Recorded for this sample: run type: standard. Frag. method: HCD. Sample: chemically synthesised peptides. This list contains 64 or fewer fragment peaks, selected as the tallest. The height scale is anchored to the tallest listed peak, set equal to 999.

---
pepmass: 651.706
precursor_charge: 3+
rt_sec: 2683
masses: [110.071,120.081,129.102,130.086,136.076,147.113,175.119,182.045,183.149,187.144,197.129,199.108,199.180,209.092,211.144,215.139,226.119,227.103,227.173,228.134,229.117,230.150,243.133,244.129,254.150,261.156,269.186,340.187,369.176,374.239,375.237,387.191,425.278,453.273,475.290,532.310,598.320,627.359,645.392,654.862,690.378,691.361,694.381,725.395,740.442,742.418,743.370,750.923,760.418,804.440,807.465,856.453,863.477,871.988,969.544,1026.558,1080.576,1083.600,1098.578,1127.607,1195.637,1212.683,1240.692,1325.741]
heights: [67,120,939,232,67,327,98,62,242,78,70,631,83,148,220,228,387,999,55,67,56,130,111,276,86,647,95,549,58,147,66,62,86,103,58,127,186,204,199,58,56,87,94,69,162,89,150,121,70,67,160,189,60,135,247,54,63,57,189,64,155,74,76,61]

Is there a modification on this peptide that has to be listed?
None to report.

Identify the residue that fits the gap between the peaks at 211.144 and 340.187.
The observed gap, 129.043, agrees with the residue mass of glutamate (E), 129.043.

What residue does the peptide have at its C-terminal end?
K = lysine.

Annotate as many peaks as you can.
147.113,y1
261.156,y2
374.239,y3
475.290,y4
532.310,y5
645.392,y6
760.418,y7
694.381,y12^2
750.923,y13^2
807.465,y14^2
871.988,y15^2
211.144,b2
340.187,b3
453.273,b4
654.862,b11^2
129.102,y1-H2O
130.086,y1-NH3
244.129,y2-NH3
863.477,y15-NH3^2
183.149,a2
425.278,a4

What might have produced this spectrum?
LPELLTERQLDLGTLNK (near certain)

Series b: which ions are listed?
b2, b3, b4 and b11.